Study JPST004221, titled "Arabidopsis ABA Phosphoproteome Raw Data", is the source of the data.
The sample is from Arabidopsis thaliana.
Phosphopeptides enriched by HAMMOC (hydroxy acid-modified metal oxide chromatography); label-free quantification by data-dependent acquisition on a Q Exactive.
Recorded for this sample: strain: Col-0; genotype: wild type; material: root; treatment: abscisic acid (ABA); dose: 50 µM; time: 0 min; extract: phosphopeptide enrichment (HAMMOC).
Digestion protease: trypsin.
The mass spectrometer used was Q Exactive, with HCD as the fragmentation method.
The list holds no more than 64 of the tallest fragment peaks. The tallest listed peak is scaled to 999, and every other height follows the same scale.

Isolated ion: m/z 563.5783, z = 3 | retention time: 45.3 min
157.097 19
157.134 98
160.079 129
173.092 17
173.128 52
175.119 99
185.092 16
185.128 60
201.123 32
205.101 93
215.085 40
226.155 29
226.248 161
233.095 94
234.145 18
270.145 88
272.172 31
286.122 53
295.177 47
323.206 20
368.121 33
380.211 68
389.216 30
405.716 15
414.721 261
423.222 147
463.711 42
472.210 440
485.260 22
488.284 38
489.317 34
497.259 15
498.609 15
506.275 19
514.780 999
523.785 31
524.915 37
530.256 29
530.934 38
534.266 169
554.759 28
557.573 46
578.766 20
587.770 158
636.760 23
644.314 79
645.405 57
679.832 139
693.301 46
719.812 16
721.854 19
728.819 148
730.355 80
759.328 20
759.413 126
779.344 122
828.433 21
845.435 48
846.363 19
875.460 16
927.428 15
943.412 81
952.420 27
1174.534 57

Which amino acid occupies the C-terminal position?
Lysine, K.

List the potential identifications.
MTAIDS(+79.97)DDDGVVRSK
Conf.: 0.99

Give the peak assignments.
{"a(2)": 205.101, "b(2)-H2O": 215.085, "b(2)": 233.095, "y(2)": 234.145, "b(3)-H2O": 286.122, "y(6)++": 323.206, "y(4)": 489.317, "y(10)-H3PO4++": 530.256, "prec-H2O+++": 557.573, "y(11)-H3PO4++": 587.770, "y(11)++": 636.760, "y(12)-H3PO4++": 644.314, "y(6)": 645.405, "y(13)-H3PO4++": 679.832, "y(12)++": 693.301, "y(13)-H2O++": 719.812, "y(13)++": 728.819, "y(14)-H3PO4++": 730.355, "y(14)++": 779.344, "y(8)": 875.460, "y(11)-H3PO4": 1174.534}